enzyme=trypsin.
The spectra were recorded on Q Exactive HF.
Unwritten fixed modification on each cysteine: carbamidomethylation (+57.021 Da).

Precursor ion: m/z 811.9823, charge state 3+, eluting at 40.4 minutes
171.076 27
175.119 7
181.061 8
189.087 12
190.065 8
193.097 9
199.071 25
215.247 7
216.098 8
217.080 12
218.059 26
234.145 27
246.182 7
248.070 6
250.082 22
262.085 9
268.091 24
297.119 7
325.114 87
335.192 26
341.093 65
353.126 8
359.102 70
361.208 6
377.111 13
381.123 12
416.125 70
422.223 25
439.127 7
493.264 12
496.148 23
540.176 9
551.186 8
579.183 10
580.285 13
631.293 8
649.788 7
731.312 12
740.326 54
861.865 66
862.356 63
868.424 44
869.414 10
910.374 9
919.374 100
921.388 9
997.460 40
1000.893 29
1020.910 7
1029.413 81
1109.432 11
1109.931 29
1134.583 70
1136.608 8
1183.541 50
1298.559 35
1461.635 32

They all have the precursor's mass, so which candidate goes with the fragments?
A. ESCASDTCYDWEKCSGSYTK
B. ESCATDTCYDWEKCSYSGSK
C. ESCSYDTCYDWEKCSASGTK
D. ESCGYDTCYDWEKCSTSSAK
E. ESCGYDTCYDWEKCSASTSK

Answer: E
Matched b and y ion counts: 4 for A, 5 for B, 4 for C, 17 for D and 20 for E.

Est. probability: 99%
Peak assignments: 189.087 a2, 190.065 internal CG-CO, 199.071 b2-H2O, 217.080 b2, 218.059 internal CG, 234.145 y2, 248.070 internal SC, 262.085 internal TC, 335.192 y3, 359.102 b3-H2O, 377.111 b3, 381.123 internal CGY, 416.125 b4-H2O, 422.223 y4, 439.127 internal CYD, 493.264 y5, 496.148 internal CGYD, 540.176 internal YDTC, 579.183 b5-H2O, 580.285 y6, 649.788 y11^2, 731.312 y12^2, 740.326 y7, 861.865 y14^2, 868.424 y8, 910.374 y15-H2O^2, 919.374 y15^2, 997.460 y9, 1000.893 y16^2, 1020.910 y17-NH3^2, 1029.413 y17^2, 1109.432 y18^2, 1109.931 y18^2 13C, 1183.541 y10, 1298.559 y11, 1461.635 y12